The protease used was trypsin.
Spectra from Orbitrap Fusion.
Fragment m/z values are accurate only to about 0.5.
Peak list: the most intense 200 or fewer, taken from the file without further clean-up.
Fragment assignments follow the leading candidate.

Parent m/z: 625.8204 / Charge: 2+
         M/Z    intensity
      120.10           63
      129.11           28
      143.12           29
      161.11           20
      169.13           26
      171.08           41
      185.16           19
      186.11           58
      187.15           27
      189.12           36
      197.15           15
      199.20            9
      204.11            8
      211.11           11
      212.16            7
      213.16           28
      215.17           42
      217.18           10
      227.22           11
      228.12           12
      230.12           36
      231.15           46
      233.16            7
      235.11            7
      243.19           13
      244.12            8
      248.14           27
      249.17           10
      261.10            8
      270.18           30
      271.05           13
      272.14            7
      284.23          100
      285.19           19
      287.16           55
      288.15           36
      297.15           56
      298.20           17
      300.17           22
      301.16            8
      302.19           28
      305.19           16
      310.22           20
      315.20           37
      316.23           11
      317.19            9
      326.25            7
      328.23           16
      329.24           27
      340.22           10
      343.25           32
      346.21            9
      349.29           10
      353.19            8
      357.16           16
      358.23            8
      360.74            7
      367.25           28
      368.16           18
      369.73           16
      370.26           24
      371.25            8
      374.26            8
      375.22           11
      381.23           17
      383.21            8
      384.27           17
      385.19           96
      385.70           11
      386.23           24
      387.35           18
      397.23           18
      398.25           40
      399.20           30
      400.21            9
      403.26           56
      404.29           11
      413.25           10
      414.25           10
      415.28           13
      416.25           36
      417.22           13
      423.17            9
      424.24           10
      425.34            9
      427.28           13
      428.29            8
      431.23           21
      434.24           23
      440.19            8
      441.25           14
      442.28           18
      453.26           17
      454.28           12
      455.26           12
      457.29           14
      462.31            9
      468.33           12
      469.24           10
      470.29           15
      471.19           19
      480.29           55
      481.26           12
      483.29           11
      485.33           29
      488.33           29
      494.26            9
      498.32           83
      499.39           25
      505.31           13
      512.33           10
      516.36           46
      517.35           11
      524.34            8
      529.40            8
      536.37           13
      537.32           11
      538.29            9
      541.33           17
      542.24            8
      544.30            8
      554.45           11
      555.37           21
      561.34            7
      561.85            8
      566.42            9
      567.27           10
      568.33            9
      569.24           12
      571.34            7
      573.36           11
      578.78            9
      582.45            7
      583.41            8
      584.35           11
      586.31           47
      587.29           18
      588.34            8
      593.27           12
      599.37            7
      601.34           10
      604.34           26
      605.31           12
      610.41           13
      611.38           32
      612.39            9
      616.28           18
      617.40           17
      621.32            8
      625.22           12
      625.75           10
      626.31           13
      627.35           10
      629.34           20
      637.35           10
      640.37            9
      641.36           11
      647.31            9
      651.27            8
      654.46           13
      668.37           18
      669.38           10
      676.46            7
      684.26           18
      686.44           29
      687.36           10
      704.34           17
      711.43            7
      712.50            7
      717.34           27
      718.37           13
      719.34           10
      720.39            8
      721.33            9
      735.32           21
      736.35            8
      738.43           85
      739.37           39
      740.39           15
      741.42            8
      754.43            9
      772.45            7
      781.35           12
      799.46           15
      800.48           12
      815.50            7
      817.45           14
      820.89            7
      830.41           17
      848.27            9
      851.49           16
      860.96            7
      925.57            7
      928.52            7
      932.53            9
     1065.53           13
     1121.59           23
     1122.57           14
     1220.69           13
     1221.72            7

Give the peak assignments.
284.23: b3-H2O, 385.19: b4-H2O, 498.32: b5-H2O, 120.10: y1, 403.26: b4, 516.36: b5, 171.08: b2-H2O, 189.12: b2, 488.33: a5, 302.19: b3, 248.14: y2, 604.34: y6, 499.39: b5-H2O isotope, 434.24: y4, 735.32: y7, 629.34: b6-H2O, 161.11: a2, 704.34: b7, 305.19: y3, 799.46: b8-H2O, 817.45: b8, 605.31: y6 isotope, 375.22: a4, 517.35: b5 isotope, 404.29: b4 isotope, 647.31: b6, 736.35: y7 isotope, 676.46: a7, 928.52: b9-H2O

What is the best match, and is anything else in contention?
STLTLMGIEGQT
Estimated probability: 99%

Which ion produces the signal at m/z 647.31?
The signal at m/z 647.31 corresponds to b6, namely the first 6 residues (STLTLM), charge 1+.

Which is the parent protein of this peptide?
Transcriptional regulator, AsnC family (Nmar_1485, A9A4S7), residues 68 to 79.